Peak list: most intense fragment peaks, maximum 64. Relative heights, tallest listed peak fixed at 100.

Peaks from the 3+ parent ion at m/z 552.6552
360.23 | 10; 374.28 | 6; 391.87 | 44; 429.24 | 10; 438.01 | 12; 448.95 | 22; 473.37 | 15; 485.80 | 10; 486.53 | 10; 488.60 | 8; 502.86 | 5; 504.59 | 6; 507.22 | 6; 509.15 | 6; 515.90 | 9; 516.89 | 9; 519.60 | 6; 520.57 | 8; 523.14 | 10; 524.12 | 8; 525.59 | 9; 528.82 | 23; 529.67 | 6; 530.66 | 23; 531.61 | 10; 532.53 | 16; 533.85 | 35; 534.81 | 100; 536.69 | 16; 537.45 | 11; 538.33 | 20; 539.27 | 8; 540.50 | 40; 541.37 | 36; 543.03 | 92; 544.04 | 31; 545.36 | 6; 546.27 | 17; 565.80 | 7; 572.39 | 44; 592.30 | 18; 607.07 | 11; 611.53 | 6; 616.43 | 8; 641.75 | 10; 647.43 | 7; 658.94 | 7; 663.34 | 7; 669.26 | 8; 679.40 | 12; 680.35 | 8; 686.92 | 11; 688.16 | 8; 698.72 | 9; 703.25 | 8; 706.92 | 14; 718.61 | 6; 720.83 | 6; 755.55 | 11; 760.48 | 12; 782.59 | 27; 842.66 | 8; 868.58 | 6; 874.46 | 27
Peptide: KAFDQGLNPIVVINK (prob. 99%)
Modifications: none
Formula: C76H126N20O21
Theoretical neutral mass: 1654.9406 Da
Explained intensity: 38%
Backbone bonds with an ion: 9 of 14
Observed mass: 1654.944 Da
Matched peaks: 543.03 b10 2+, 391.87 y7 2+, 572.39 y5, 533.85 y10 2+, 874.46 b8, 782.59 y7, 448.95 y8 2+, 592.30 b11 2+, 473.37 y4, 760.48 b7, 438.01 b8 2+, 755.55 b14 2+ or y14-H2O 2+, 486.53 b9 2+, 698.72 b13 2+, 647.43 b6, 374.28 y3

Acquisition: Species listed for the study: Bathymodiolus thermophilus and Bathymodiolus azoricus. Conditions of this sample: material: gill tissue. Protease used: trypsin. Fragments were measured at unit resolution, so match them within 0.5 m/z.